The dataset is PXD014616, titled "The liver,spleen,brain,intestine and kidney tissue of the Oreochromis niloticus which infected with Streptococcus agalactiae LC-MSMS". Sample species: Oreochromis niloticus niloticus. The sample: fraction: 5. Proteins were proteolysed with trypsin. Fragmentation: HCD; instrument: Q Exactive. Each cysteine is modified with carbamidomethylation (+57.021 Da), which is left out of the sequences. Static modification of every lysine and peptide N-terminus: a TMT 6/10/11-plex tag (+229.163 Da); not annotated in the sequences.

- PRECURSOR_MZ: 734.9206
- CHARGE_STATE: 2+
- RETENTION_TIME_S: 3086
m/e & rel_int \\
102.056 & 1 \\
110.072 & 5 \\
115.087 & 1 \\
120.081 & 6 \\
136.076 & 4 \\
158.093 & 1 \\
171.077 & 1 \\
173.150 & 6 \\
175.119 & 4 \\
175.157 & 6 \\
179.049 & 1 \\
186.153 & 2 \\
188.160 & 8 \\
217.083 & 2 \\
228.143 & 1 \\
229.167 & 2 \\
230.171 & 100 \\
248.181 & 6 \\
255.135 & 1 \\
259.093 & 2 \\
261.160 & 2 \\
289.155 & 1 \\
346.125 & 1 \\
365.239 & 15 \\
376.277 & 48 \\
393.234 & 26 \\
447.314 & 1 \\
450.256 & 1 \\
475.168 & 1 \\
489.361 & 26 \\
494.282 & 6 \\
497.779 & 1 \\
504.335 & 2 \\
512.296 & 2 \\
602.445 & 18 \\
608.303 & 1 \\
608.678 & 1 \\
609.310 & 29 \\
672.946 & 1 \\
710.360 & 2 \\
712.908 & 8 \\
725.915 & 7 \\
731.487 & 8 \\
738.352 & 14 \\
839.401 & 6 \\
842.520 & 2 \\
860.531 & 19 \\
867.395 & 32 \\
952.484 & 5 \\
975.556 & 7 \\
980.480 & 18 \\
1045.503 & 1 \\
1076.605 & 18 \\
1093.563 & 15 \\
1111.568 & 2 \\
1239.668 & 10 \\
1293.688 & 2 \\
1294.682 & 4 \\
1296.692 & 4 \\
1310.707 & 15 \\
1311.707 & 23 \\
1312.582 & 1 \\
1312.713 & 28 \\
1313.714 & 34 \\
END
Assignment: YTDEEILK
Conf.: firm
Calculated mass: 1467.8227 Da | Error: +2.7 ppm | Share of listed intensity explained: 68% | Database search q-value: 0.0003 | Protein: Matrin-type domain-containing protein (A0A669DLF6) | Residues: 58-65 | Protein's organism: Oreochromis niloticus
Identified fragments: 376.28 -> y1+, 489.36 -> y2+, 602.45 -> y3+, 731.49 -> y4+, 860.53 -> y5+, 975.56 -> y6+, 1076.61 -> y7+, 393.23 -> b1+, 494.28 -> b2+, 609.31 -> b3+, 738.35 -> b4+, 867.40 -> b5+, 980.48 -> b6+, 1093.56 -> b7+, 842.52 -> y5-H2O+, 365.24 -> a1+, 710.36 -> a4+, 839.40 -> a5+, 952.48 -> a6+, 725.92 -> p-H2O++, 217.08 -> internal TD, 259.09 -> internal EE, 346.13 -> internal TDE, 475.17 -> internal TDEE, 102.06 -> immonium E, 136.08 -> immonium Y, 230.17 -> intact tag